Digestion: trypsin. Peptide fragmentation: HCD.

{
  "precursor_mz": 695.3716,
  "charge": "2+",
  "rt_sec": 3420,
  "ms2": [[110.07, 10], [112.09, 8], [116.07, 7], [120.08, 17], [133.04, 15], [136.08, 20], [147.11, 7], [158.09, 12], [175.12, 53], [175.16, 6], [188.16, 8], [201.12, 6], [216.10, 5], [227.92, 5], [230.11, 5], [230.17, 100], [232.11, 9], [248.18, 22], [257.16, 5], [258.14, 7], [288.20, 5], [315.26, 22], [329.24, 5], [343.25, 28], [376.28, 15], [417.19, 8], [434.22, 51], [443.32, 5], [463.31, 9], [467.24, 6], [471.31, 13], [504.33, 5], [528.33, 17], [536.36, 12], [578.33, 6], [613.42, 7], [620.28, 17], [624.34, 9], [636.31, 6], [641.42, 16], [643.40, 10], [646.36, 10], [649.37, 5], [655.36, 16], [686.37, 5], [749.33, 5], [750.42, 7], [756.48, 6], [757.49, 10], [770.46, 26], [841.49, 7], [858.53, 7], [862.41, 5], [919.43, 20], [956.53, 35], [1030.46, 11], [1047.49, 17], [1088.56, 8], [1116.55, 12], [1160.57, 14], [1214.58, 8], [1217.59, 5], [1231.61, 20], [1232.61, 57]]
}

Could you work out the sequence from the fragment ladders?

Precursor m/z 695.3716 at 2+ works out to 1388.729 Da neutral mass.

y ladder, starting at 19.018 for water plus a proton, read from the C-terminus:
y1 175.12: +156.10 = R
y3 434.22: +259.10 = a gap, perhaps C(+57.02) + V, or M + Q
y(n) 620.28: +186.06 = a gap, perhaps W, or A + D, or E + G
y(n) 749.33: +129.05 = E
y(n) 862.41: +113.08 = L/I
y(n) 919.43: +57.02 = G
y(n) 1047.49: +128.06 = Q
Last y -> MH+ (whole peptide): 342.25 = L/I with the terminal +229.16

Reading the b ions from the N-terminus, with a proton (1.007) as the start:
b1 343.25: +342.24 = L/I with the terminal +229.16
b2 471.31: +128.06 = Q
b3 528.33: +57.02 = G
b4 641.42: +113.09 = L/I
b5 770.46: +129.04 = E
b6 841.49: +71.03 = A
b7 956.53: +115.04 = D
b8 1116.55: +160.02 = C(+57.02)
From the final b ion to the full peptide (MH+, water subtracted): 255.18 = a gap, perhaps R + V

Given the precursor mass, the b ion at 1116.55 and the y ion at 175.12 break bonds that are 99.07 apart: V

The peptide (tmt)-LQGLEADC(cam)VR is the match, with a theoretical mass of 1388.728 Da. The masses do not tell L from I, so that choice is not read from the ladders.

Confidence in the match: 99%
Explained peaks: 175.12 y1; 434.22 y3; 620.28 y5; 749.33 y6; 862.41 y7; 919.43 y8; 1047.49 y9; 343.25 b1; 471.31 b2; 528.33 b3; 641.42 b4; 770.46 b5; 841.49 b6; 956.53 b7; 1116.55 b8; 158.09 y1-NH3; 257.16 y2-NH3; 417.19 y3-NH3; 1030.46 y9-NH3; 315.26 a1; 443.32 a2; 613.42 a4; 1088.56 a8; 686.37 parent-H2O^2+; 112.09 immonium R-NH3; 133.04 immonium C(cam); 230.17 tag ion